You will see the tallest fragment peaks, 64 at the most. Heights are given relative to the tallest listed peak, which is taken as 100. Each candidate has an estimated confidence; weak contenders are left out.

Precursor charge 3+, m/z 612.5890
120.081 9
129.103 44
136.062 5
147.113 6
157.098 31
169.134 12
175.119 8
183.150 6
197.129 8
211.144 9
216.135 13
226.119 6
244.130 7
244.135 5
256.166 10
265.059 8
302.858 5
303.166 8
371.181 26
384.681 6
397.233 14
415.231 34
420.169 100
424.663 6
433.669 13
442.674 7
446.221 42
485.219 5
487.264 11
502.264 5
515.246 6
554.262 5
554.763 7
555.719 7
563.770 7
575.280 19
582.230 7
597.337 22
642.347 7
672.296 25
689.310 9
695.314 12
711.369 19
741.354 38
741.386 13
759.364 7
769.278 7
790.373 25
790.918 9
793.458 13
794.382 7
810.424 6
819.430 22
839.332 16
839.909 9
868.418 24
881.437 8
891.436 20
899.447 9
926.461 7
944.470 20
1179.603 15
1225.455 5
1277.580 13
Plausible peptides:
* TSSKESS(ph)PIPS(ph)PTSDR | very low, 30%
* TS(ph)SKESSPIPS(ph)PTSDR | very low, 20%
* T(ph)SSKESSPIPS(ph)PTSDR | very low, 15%
* TSS(ph)KESSPIPS(ph)PTSDR | very low, 15%
Measured neutral mass: 1834.745 Da
Assigned peaks (top candidate): {"175.119": "y1", "575.280": "y5", "839.332": "y7", "420.169": "y7^2+", "442.674": "b8^2+", "741.354": "y7-H3PO4", "371.181": "y7-H3PO4^2+", "515.246": "b5-H2O", "689.310": "b7-H3PO4", "769.278": "b7-H2O", "433.669": "b8-H2O^2+", "899.447": "b9-H3PO4", "303.166": "int(SSK)"}

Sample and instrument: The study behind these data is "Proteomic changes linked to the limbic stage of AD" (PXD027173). Derived from Homo sapiens. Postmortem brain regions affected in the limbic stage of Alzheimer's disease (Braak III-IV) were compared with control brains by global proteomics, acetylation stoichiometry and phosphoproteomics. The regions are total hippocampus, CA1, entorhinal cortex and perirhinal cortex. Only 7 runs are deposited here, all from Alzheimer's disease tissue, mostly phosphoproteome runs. Sample conditions: material: brain tissue, entorhinal cortex; clinical group: Alzheimer's disease (Braak stage III-IV); extract: Fe(III)-IMAC phosphopeptide enrichment. Digestion of the proteins employed trypsin. For these measurements the instrument was Q Exactive HF and fragmentation was done by HCD.